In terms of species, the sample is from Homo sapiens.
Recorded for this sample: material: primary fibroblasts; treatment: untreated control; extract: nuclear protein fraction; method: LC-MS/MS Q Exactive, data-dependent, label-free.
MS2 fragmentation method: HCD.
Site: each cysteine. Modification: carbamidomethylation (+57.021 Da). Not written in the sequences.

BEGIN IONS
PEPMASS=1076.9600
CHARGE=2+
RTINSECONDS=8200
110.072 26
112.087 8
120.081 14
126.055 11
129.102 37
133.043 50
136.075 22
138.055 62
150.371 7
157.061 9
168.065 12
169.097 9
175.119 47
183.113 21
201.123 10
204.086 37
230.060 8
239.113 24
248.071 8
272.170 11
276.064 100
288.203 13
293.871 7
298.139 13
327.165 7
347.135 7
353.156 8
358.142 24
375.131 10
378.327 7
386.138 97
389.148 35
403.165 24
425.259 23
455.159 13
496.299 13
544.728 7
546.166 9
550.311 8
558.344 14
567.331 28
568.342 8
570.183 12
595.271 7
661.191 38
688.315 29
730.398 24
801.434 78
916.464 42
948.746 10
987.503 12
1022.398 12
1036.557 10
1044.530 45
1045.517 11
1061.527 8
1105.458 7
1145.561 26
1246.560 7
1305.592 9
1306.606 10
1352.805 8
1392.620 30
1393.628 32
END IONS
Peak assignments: y7 = 801.434; immonium C(cam) = 133.043; y1 = 175.119; y10 = 1044.530; y8 = 916.464; internal-DLC = 389.148; y13 isotope = 1393.628; y13 = 1392.620; y13-NH3++ = 688.315; y5 = 567.331; immonium H = 110.072; y11 = 1145.561; a3 = 403.165; y6 = 730.398; y3 = 425.259; immonium Y = 136.075; y2 = 288.203; y4 = 496.299; y9 = 987.503; y12 isotope = 1306.606; y12 = 1305.592; immonium R-NH3 = 112.087; y5-NH3 = 550.311; internal-VSC = 347.135
Best match: (ac)-CDLCAVSCTGADAYAAHIR [99%]
Formula: C87H137N27O31S3 | Calculated monoisotopic mass: 2151.9136 Da | Precursor error: -3.8 ppm | From protein: Zinc finger RNA-binding protein 2 (ZFR2, Q9UPR6) | Taxon: Homo sapiens | Measured neutral mass: 2151.905 Da | Order taken from the database: C1-V6